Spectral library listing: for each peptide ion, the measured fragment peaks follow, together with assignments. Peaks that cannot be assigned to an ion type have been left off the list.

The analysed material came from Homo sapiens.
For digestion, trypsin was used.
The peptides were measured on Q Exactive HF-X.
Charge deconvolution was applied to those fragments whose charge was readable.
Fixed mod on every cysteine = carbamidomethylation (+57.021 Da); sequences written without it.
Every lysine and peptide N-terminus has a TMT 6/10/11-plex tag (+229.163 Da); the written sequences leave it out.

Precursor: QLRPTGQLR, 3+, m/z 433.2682
> 101.0711 [7] = imm. Q
> 112.0871 [17] = imm. R-NH3
> 158.0927 [18] = y1-NH3
> 175.1194 [66] = y1
> 230.1708 [100] = whole tag
> 330.2344 [8] = a1
> 358.2295 [40] = b1
> 471.3145 [22] = b2
> 473.2832 [11] = y4
> 574.3322 [13] = y5
> 610.3885 [11] = b3-NH3
> 627.4153 [13] = b3
> 671.3849 [53] = y6
> 882.5363 [10] = b6
> 940.5706 [7] = y8
> 982.6008 [25] = a7
> 1010.5957 [25] = b7
> 1297.7925 [91] = precursor
Match probability: 99%

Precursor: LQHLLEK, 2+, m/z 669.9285
> 102.0551 [4] = imm. E
> 110.0715 [29] = imm. H
> 230.1708 [100] = whole tag
> 315.2600 [11] = a1
> 343.2551 [18] = b1
> 376.2766 [29] = y1
> 471.3151 [16] = b2
> 487.3086 [8] = y2-H2O
> 505.3192 [8] = y2
> 580.3785 [5] = a3
> 608.3718 [13] = b3
> 618.4039 [13] = y3
> 721.4577 [8] = b4
> 731.4883 [9] = y4
> 868.5481 [6] = y5
> 1338.8491 [36] = precursor
Match probability: 99%

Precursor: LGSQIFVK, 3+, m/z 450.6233
> 101.0712 [7] = imm. Q
> 120.0811 [93] = imm. F
> 230.1710 [38] = whole tag
> 315.2604 [6] = a1
> 343.2553 [13] = b1
> 376.2769 [97] = y1
> 400.2768 [18] = b2
> 459.3142 [10] = a3
> 469.2988 [18] = b3-H2O
> 475.3456 [77] = y2
> 487.3091 [39] = b3
> 587.3733 [39] = a4
> 597.3577 [12] = b4-H2O
> 615.3683 [100] = b4
> 622.4145 [44] = y3
> 700.4577 [12] = a5
> 728.4527 [20] = b5
> 735.4987 [3] = y4
Match probability: 99%